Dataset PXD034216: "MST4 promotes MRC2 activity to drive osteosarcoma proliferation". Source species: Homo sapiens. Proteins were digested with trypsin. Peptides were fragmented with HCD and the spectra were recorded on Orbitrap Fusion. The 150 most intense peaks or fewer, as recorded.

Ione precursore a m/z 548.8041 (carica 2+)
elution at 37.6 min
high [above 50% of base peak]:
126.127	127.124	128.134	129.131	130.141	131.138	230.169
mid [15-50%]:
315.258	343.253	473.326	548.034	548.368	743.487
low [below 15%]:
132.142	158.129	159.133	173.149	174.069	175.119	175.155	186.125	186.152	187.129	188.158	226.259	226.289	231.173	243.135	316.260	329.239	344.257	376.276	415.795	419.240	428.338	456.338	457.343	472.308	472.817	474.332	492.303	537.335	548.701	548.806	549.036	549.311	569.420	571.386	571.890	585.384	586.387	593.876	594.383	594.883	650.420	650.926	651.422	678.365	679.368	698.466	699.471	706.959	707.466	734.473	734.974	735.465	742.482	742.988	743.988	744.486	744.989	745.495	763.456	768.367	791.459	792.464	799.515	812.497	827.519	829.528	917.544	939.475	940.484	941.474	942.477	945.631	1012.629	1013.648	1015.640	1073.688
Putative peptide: [TMT6plex]-VYGELMR
How sure: fairly high
Runners-up: none
Modifications: a TMT 6/10/11-plex tag on the N-terminus; Formula: C46[13C]4H82N11[15N]O13S; Calculated mass: 1095.5950 Da; Backbone bonds with an ion: 5 of 6; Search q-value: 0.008; Organism: Homo sapiens
Ions assigned:
m/z 175.119: y1 +R
m/z 419.240: y3 +LM
m/z 768.367: y6 +YGE
m/z 329.239: b1 +[TMT6plex]-V
m/z 492.303: b2 +Y
m/z 678.365: b4 +GE
m/z 791.459: b5 +L
m/z 763.456: a5
m/z 548.806: prec^2
m/z 230.169: cleaved tag
m/z 126.127: tag reporter
m/z 127.124: tag reporter
m/z 128.134: tag reporter
m/z 129.131: tag reporter
m/z 130.141: tag reporter
m/z 131.138: tag reporter
m/z 132.142: tag reporter M+1
m/z 231.173: cleaved tag M+1
m/z 549.311: prec^2 M+1
m/z 679.368: b4 M+1